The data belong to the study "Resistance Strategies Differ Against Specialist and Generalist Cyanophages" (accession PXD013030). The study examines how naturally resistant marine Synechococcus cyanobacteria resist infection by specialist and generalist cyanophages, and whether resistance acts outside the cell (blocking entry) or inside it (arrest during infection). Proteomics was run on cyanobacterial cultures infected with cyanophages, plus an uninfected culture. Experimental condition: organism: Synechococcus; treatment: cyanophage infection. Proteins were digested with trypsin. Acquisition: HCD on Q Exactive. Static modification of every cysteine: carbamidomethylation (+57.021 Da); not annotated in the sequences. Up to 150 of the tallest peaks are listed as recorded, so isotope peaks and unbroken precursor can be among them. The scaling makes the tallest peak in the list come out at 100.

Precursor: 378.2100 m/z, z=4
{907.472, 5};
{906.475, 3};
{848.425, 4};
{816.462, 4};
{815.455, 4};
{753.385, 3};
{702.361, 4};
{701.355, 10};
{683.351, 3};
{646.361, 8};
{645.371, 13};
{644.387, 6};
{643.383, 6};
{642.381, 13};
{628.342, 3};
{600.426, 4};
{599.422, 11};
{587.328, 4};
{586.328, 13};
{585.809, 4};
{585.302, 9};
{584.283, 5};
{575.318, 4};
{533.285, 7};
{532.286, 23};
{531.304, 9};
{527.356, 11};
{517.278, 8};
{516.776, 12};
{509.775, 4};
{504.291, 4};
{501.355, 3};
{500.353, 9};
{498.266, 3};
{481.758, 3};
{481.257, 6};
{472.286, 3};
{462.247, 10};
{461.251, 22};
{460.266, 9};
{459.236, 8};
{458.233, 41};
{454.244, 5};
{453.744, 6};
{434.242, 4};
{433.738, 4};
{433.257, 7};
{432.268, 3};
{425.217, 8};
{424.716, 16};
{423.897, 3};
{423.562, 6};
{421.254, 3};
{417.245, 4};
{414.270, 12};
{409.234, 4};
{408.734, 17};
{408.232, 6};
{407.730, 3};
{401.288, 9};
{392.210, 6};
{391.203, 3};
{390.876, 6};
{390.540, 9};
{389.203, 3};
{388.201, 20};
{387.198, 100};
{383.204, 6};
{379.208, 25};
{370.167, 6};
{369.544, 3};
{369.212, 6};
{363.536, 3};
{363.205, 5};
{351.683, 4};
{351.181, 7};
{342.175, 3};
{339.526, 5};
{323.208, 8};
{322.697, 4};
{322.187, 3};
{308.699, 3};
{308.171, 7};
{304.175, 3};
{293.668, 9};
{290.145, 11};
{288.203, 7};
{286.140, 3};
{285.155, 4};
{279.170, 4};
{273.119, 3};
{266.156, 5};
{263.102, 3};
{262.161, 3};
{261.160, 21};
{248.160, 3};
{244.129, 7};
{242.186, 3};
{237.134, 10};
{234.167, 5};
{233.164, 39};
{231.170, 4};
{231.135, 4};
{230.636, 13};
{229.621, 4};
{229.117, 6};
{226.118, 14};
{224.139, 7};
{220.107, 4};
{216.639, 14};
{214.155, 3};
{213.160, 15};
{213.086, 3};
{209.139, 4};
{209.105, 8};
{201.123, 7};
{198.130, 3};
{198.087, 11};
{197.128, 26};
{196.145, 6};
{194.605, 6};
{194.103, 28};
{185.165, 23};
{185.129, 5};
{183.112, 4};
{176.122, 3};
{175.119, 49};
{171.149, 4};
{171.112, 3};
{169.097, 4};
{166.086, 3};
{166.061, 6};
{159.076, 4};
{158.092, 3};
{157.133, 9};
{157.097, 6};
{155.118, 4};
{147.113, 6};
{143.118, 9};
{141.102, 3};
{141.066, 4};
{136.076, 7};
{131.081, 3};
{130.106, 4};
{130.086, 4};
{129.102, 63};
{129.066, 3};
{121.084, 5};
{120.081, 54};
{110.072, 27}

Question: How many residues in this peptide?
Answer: It has 13 residues.

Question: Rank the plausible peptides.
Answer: QLVHALFDKAPDR
P(correct): 0.99

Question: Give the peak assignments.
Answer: 110.072 immonium H, 120.081 immonium F, 121.084 immonium F isotope, 141.102 int(AP-28), 157.133 int(AL-28), 158.092 y1-17, 169.097 int(AP), 175.119 y1, 176.122 y1 isotope, 185.129 int(AL), 185.165 int(LV-28), 194.103 y3^2+, 194.605 y3^2+ isotope, 209.139 int(VH-28), 213.086 int(PD), 213.160 int(LV), 214.155 a2, 224.139 b2-18, 230.636 b4-18^2+, 233.164 int(LF-28), 234.167 int(LF-28) isotope, 237.134 int(VH), 244.129 int(DK), 261.160 int(LF), 262.161 int(LF) isotope, 263.102 int(FD), 266.156 b5-18^2+, 273.119 y2-17, 285.155 y5-17^2+, 290.145 y2, 293.668 y5^2+, 308.171 int(VHA), 322.187 int(HAL), 322.697 b6-18^2+, 323.208 b3-18, 342.175 y6-18^2+, 351.181 y6^2+, 351.683 y6^2+ isotope, 370.167 y3-17, 387.198 y3, 388.201 y3 isotope, 389.203 y3 2nd isotope, 390.540 y10^3+, 390.876 y10^3+ isotope, 421.254 int(LVHA), 423.562 y11^3+, 423.897 y11^3+ isotope, 424.716 y7^2+, 425.217 y7^2+ isotope, 453.744 b8-18^2+, 454.244 b8-18^2+ isotope, 458.233 y4, 459.236 y4 isotope, 460.266 b4-18, 481.257 y8^2+, 481.758 y8^2+ isotope, 516.776 y9^2+, 517.278 y9^2+ isotope, 531.304 b5-18, 532.286 b5-17, 533.285 b5-17 isotope, 585.302 y10^2+, 586.328 y5, 587.328 y5 isotope, 645.371 b6-17, 683.351 y6-18, 701.355 y6, 702.361 y6 isotope, 848.425 y7, 906.475 b8-18, 907.472 b8-17

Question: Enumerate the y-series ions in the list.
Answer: y1, y2, y3, y4, y5, y6, y7, y8, y9, y10 and y11.

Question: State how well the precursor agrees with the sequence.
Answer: Calc. m/z 378.2098, error +0.6 ppm.

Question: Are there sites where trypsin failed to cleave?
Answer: Yes; the enzyme missed 1, after K9.

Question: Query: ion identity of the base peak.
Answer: At m/z 387.198 the ion is y3, which denotes the last 3 residues (PDR), charge 1+.